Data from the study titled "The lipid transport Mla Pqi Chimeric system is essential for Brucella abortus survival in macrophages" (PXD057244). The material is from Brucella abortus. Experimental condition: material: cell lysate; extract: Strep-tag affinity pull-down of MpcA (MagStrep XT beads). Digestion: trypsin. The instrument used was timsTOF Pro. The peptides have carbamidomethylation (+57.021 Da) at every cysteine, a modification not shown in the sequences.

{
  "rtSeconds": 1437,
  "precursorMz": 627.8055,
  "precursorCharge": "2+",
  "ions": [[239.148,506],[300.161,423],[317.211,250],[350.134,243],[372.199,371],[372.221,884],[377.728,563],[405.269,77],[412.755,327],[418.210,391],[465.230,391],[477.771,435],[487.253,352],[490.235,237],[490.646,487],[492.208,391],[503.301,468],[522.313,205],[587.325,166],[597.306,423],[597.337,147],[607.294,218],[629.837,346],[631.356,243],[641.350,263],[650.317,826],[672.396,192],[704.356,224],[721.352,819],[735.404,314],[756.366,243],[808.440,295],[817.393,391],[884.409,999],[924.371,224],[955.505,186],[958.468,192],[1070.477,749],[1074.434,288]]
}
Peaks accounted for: 372.221 is y3 +PQK | 487.253 is y4 +D | 650.317 is y5 +Y | 721.352 is y6 +A | 884.409 is y7 +Y | 1070.477 is y9 +DA | 300.161 is b3 +AID | 350.134 is int(DAY)
Potential peptides: {"AIDAYAYDPQK": 0.99}
Modifications: none
Calculated monoisotopic mass: 1253.5928 Da
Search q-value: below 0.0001
Source protein: Putative ABC transporter peptide-binding protein BruAb2_0792 (BruAb2_0792, Q577J8)
Taxon: Brucella abortus